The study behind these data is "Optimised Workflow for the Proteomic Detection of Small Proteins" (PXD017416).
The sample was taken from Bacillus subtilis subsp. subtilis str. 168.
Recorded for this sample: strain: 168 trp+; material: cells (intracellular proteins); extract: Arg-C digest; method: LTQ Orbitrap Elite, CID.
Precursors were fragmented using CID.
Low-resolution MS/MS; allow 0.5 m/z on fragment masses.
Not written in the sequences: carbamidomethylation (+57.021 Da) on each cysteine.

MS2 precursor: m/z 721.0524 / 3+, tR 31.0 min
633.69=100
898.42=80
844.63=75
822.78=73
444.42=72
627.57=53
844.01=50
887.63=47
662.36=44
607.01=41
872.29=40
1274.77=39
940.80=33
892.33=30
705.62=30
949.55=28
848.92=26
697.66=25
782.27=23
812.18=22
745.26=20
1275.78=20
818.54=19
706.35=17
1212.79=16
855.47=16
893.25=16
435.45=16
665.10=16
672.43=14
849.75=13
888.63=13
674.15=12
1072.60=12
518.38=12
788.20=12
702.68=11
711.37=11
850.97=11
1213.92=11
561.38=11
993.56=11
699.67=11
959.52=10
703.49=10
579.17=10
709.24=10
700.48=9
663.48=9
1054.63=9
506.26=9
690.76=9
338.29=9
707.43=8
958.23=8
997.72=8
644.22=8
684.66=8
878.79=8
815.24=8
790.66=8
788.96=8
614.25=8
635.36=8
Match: APIHVSNVMPLDPKTGEVTR
Estimated confidence: secure
Competing matches: -
Mods: none; Calculated mass: 2160.1361 Da; Precursor error: -0.3 ppm; Bonds covered: 10 of 19; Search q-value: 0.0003; Measured neutral mass: 2160.135 Da; Peptide ends: one end was not made by the enzyme
Peaks accounted for: 444.42 -> y8 2+, 518.38 -> b5, 561.38 -> y5, 607.01 -> y11 2+, 627.57 -> y17 3+, 662.36 -> y6, 663.48 -> y6 13C, 672.43 -> y12 2+, 697.66 -> y19 3+, 790.66 -> y7, 818.54 -> b8, 822.78 -> y15 2+, 872.29 -> y16 2+, 887.63 -> y8, 888.63 -> y8 13C, 940.80 -> y17 2+, 949.55 -> b9, 1212.79 -> y11, 1213.92 -> y11 13C, 1274.77 -> b12, 1275.78 -> b12 13C